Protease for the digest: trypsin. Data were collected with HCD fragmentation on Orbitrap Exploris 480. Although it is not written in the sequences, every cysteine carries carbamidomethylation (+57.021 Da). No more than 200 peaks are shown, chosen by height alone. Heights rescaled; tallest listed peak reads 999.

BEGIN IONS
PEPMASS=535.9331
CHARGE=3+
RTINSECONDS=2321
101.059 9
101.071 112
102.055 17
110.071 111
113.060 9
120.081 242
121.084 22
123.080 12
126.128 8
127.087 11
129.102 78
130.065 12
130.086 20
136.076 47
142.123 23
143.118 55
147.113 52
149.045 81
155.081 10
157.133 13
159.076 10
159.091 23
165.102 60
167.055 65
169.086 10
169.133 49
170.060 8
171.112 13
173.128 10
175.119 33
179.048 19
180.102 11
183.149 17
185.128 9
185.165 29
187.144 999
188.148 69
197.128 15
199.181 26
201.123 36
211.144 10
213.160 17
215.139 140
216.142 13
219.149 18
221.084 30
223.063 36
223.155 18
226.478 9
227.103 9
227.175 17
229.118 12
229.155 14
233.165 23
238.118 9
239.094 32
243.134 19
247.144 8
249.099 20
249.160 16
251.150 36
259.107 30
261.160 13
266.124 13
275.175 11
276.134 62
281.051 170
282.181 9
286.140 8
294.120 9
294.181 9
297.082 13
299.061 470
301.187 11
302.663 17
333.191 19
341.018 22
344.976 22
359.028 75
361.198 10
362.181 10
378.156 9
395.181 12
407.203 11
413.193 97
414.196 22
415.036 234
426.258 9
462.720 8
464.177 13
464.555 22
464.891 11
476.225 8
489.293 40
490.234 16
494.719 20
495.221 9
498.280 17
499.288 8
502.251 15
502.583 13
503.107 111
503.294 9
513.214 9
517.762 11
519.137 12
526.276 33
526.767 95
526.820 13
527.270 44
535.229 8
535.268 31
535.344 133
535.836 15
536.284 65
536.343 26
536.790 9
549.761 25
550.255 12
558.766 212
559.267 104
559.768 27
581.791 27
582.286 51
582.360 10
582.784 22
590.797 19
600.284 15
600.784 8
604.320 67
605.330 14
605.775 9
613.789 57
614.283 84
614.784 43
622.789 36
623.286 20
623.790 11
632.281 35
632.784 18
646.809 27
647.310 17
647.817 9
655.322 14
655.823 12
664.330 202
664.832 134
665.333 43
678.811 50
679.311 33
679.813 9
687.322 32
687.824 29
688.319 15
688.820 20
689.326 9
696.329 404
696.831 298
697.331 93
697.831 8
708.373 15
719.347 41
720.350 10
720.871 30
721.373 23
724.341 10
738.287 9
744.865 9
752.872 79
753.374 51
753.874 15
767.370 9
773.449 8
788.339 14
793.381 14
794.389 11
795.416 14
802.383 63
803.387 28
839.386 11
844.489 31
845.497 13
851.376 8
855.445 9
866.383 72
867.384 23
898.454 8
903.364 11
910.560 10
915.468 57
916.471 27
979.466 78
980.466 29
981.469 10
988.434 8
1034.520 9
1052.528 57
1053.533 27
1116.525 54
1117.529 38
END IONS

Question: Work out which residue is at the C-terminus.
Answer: Lysine, K.

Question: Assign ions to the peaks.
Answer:
| m/z | ion |
|---|---|
| 101.071 | imm(Q) |
| 110.071 | imm(H) |
| 120.081 | imm(F) |
| 121.084 | imm(F) isotope |
| 129.102 | y1-H2O+ |
| 130.086 | y1-NH3+ |
| 147.113 | y1+ |
| 159.091 | imm(W) |
| 187.144 | a2+ |
| 188.148 | a2+ isotope |
| 197.128 | b2-H2O+ |
| 215.139 | b2+ |
| 216.142 | b2+ isotope |
| 223.155 | internal-HL-CO |
| 233.165 | internal-LF-CO |
| 251.150 | internal-HL |
| 261.160 | internal-LF |
| 266.124 | internal-QH |
| 276.134 | internal-FQ |
| 302.663 | y4++ |
| 333.191 | y2+ |
| 413.193 | internal-FQH |
| 414.196 | internal-FQH isotope |
| 464.555 | y10+++ |
| 464.891 | y10+++ isotope |
| 489.293 | y3+ |
| 490.234 | y7++ |
| 502.251 | y11+++ |
| 502.583 | y11+++ isotope |
| 513.214 | internal-HLM[+15.9949]D |
| 526.276 | internal-LFQH |
| 526.767 | y8-CH4SO++ |
| 527.270 | y8-CH4SO++ isotope |
| 549.761 | y8-H2O++ |
| 558.766 | y8++ |
| 559.267 | y8++ isotope |
| 559.768 | y8++ 2nd isotope |
| 590.797 | y9-CH4SO++ |
| 604.320 | y4+ |
| 613.789 | y9-H2O++ |
| 614.283 | y9-NH3++ |
| 614.784 | y9-NH3++ isotope |
| 622.789 | y9++ |
| 623.286 | y9++ isotope |
| 623.790 | y9++ 2nd isotope |
| 664.330 | y10-CH4SO++ |
| 664.832 | y10-CH4SO++ isotope |
| 665.333 | y10-CH4SO++ 2nd isotope |
| 687.322 | y10-H2O++ |
| 687.824 | y10-H2O++ isotope |
| 696.329 | y10++ |
| 696.831 | y10++ isotope |
| 697.331 | y10++ 2nd isotope |
| 697.831 | y10++ 3rd isotope |
| 719.347 | y5+ |
| 720.350 | y5+ isotope |
| 720.871 | y11-CH4SO++ |
| 721.373 | y11-CH4SO++ isotope |
| 752.872 | y11++ |
| 753.374 | y11++ isotope |
| 753.874 | y11++ 2nd isotope |
| 802.383 | y6-CH4SO+ |
| 803.387 | y6-CH4SO+ isotope |
| 866.383 | y6+ |
| 867.384 | y6+ isotope |
| 915.468 | y7-CH4SO+ |
| 916.471 | y7-CH4SO+ isotope |
| 979.466 | y7+ |
| 980.466 | y7+ isotope |
| 981.469 | y7+ 2nd isotope |
| 1052.528 | y8-CH4SO+ |
| 1053.533 | y8-CH4SO+ isotope |
| 1116.525 | y8+ |
| 1117.529 | y8+ isotope |

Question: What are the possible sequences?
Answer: TLFQHLM[+15.9949]DDRWK
Match confidence: 0.99